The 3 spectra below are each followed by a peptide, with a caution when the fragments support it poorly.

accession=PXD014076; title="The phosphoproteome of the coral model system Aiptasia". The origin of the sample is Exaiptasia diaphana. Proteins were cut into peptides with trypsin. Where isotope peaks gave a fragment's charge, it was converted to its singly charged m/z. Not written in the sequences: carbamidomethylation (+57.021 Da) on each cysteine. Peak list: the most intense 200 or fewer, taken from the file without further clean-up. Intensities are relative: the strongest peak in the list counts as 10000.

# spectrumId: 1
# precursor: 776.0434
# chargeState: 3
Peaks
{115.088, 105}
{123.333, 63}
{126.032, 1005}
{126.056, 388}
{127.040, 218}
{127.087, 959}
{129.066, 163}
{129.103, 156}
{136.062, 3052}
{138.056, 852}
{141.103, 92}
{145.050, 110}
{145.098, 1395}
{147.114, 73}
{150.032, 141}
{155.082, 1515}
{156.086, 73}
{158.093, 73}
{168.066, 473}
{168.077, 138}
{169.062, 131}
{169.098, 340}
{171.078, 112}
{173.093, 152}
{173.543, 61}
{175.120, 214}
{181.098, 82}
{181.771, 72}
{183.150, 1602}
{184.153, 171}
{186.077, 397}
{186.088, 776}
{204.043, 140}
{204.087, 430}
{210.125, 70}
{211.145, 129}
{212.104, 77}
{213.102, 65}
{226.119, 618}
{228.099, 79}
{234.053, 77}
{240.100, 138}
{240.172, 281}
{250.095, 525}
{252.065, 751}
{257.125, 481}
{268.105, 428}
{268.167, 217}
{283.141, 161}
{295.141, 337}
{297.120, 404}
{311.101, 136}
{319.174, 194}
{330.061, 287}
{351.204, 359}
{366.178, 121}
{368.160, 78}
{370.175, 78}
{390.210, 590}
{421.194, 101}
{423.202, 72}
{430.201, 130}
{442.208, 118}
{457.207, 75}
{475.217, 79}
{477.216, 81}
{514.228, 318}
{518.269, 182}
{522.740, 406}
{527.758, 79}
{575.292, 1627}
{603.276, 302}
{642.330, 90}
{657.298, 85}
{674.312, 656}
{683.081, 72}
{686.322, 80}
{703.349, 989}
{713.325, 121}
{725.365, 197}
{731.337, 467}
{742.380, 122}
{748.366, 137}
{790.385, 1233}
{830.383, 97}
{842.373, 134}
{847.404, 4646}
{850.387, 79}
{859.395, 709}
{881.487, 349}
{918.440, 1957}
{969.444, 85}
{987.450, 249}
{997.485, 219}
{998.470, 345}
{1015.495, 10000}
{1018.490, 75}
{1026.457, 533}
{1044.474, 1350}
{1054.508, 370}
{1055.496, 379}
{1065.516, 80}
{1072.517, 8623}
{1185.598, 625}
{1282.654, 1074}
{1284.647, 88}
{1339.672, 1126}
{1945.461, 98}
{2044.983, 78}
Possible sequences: no peptide assigned
Precursor neutral mass: 2325.108 Da

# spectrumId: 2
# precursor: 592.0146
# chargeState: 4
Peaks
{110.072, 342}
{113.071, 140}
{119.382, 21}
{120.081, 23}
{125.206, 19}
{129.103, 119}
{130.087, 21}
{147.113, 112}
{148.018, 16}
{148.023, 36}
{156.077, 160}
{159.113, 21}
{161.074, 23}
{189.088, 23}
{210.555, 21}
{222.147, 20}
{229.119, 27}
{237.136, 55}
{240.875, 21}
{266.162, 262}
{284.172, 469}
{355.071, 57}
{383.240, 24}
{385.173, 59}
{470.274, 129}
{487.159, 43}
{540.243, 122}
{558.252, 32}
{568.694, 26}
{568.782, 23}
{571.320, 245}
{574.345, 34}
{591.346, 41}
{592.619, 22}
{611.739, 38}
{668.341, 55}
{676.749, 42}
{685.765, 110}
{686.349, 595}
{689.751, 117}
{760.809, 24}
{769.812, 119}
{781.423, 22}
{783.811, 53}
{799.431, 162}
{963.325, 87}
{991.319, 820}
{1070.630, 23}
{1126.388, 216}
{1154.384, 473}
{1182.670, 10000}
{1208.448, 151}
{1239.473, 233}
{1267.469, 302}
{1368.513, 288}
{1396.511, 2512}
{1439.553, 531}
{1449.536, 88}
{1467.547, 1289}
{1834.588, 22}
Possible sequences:
  GMSVTCTSEYIEAVIDTSVHK with a calcium ion in place of two protons (+37.947 Da); the site is not settled | strong
Precursor neutral mass: 2364.029 Da
Assignments:
110.072 → H immonium
129.103 → y(1)-18
130.087 → y(1)-17
147.113 → y(1)
161.074 → a(2)
266.162 → y(2)-18
284.172 → y(2)
383.240 → y(3)
470.274 → y(4)
571.320 → y(5)
668.341 → y(6)-18
686.349 → y(6)
781.423 → y(7)-18
799.431 → y(7)
963.325 → a(9)
991.319 → b(9)
1126.388 → a(10)
1154.384 → b(10)
1239.473 → a(11)
1267.469 → b(11)
1368.513 → a(12)
1396.511 → b(12)
1439.553 → a(13)
1449.536 → b(13)-18
1467.547 → b(13)

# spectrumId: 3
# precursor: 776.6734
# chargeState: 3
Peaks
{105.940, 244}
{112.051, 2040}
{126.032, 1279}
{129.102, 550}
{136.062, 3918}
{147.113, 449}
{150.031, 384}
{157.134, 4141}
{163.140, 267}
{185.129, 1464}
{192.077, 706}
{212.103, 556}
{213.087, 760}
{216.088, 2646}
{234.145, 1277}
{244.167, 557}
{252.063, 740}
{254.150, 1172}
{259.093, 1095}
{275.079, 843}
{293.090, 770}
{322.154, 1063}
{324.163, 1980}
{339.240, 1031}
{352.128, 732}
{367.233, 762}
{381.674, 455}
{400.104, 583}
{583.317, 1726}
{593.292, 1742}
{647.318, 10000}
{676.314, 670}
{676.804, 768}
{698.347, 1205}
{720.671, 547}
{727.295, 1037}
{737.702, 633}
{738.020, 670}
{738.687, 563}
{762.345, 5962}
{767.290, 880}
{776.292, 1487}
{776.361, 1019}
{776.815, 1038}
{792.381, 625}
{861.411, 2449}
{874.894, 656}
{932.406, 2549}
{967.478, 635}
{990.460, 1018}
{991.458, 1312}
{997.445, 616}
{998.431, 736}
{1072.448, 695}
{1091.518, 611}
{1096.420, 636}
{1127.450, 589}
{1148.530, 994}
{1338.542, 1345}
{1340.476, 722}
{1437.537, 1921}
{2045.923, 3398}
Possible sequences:
  AIS[Phospho]IDNKENN[Deamidated]GTEVDPVEM[Oxidation]R | moderate
Precursor neutral mass: 2326.998 Da
Assignments:
157.134 → a(2)
185.129 → b(2)
213.087 → int(DP)
254.150 → b(3)-98
322.154 → y(2)
324.163 → y(5)^2
352.128 → b(3)
367.233 → b(4)-98
381.674 → y(6)^2
583.317 → y(5)-64
647.318 → y(5)
698.347 → y(6)-64
762.345 → y(6)
861.411 → y(7)
874.894 → y(15)^2
932.406 → y(16)^2
967.478 → b(9)-98
990.460 → y(8)
1072.448 → y(18)^2
1091.518 → y(9)
1148.530 → y(10)
1338.542 → b(12)
2045.923 → y(18)-98